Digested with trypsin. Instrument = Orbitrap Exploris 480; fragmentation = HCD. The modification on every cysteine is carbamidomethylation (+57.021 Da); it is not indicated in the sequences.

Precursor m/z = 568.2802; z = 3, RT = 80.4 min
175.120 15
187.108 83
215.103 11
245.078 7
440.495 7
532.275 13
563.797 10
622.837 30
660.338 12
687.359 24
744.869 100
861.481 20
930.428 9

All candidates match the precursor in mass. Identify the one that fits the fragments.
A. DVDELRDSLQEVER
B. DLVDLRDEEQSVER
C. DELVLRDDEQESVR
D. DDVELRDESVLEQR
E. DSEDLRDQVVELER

Result: A, DVDELRDSLQEVER. Matched b and y ions stand at 8 for A, 1 for B, 2 for C, 3 for D and 1 for E.

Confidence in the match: 0.99
Fragment ions: y12^2 at 744.869 | a2 at 187.108 | y10^2 at 622.837 | y11^2 at 687.359 | y1 at 175.120 | y4 at 532.275 | y5 at 660.338 | b2 at 215.103 | b8 at 930.428 | int DE at 245.078